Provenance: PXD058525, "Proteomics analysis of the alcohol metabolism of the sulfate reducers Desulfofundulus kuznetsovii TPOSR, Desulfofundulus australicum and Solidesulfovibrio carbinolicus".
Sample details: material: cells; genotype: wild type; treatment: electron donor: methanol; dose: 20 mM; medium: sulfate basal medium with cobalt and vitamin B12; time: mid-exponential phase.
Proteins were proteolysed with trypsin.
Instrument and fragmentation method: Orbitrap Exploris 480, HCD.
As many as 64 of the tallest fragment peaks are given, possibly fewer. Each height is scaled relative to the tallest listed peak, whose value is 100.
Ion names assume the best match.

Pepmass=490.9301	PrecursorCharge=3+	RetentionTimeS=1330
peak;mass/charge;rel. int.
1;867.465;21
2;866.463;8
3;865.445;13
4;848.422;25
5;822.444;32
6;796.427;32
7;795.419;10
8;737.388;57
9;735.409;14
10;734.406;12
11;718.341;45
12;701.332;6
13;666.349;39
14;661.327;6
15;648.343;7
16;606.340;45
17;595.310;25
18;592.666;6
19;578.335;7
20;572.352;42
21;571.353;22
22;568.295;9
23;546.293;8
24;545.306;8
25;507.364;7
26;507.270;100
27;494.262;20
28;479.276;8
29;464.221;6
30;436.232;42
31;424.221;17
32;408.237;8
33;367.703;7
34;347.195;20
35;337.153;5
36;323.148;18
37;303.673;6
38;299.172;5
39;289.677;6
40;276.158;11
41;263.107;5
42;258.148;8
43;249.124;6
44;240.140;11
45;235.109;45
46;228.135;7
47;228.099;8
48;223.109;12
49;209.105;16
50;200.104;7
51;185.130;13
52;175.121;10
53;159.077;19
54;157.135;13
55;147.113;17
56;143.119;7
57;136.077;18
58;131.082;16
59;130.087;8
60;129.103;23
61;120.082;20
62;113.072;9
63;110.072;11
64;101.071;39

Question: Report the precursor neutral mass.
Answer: The m/z less the proton mass (1.00728), all multiplied by 3, is 1469.768 Da.

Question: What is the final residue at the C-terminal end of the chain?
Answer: K = lysine.

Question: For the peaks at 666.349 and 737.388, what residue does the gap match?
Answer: Observed difference: 71.039. Matching residue: alanine (A). Residue mass: 71.037.

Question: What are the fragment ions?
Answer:
147.11,y1+ +K
276.16,y2+ +E
347.20,y3+ +A
494.26,y4+ +F
595.31,y5+ +T
666.35,y6+ +A
737.39,y7+ +A
865.45,y8+ +Q
209.11,b2+ +AH
323.15,b3+ +N
436.23,b4+ +L
507.27,b5+ +A
606.34,b6+ +V
303.67,b6++
367.70,b7++ +Q
129.10,y1-H2O+
130.09,y1-NH3+
258.15,y2-H2O+
648.34,y6-H2O+
848.42,y8-NH3+
424.22,y8-H2O++
408.24,a4+
479.28,a5+
157.14,LA-CO internal
185.13,LA internal
200.10,QA internal
228.14,NL internal
249.12,TF internal
299.17,NLA internal
101.07,imm(Q)
110.07,imm(H)
120.08,imm(F)

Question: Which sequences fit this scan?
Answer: AHNLAVQAATFAEK, probability 0.99

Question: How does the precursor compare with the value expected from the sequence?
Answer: By calculation the m/z is 490.9282, which means an error of +3.9 ppm.

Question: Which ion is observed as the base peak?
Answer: m/z 507.270 is identified as b5+, representing the first 5 residues (AHNLA), charge 1+.

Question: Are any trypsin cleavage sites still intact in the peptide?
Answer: None.

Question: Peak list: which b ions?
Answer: b2, b3, b4, b5, b6 and b7.